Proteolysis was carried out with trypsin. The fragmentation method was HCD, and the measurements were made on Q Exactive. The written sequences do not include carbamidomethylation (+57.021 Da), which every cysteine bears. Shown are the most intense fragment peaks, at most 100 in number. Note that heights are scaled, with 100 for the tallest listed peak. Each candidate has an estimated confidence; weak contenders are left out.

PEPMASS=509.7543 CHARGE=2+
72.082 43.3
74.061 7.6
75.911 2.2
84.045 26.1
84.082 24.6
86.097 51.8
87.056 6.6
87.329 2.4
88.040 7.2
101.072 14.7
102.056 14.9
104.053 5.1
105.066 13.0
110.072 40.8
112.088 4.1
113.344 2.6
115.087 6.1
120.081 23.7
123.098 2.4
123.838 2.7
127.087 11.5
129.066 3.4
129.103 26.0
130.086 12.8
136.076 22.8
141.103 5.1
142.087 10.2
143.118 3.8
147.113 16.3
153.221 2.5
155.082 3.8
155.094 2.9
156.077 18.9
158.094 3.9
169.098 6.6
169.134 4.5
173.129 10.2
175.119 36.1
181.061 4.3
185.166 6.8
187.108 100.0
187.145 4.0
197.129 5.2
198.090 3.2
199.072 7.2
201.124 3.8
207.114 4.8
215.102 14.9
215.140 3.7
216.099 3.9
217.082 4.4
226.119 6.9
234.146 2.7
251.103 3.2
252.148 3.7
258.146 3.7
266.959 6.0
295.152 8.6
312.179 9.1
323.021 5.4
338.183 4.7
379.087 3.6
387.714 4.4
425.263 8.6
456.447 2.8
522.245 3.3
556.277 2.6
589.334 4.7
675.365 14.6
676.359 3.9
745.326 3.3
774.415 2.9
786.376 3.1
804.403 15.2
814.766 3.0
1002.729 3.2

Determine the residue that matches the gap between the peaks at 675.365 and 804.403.
The two peaks differ by 129.038; this matches glutamate (E), residue mass 129.043.

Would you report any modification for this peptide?
No modifications to list.

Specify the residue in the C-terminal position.
Arginine, R.

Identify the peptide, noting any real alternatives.
* DVESYIHR, 0.98

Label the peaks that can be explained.
175.119 y1
312.179 y2
425.263 y3
675.365 y5
338.183 y5(2+)
804.403 y6
215.102 b2
158.094 y1-17
295.152 y2-17
88.040 a1
187.108 a2
199.072 internal ES-18
217.082 internal ES
251.103 internal SY
72.082 imm V
84.045 imm E-18
86.097 imm L/I
102.056 imm E
110.072 imm H
112.088 imm R-17
136.076 imm Y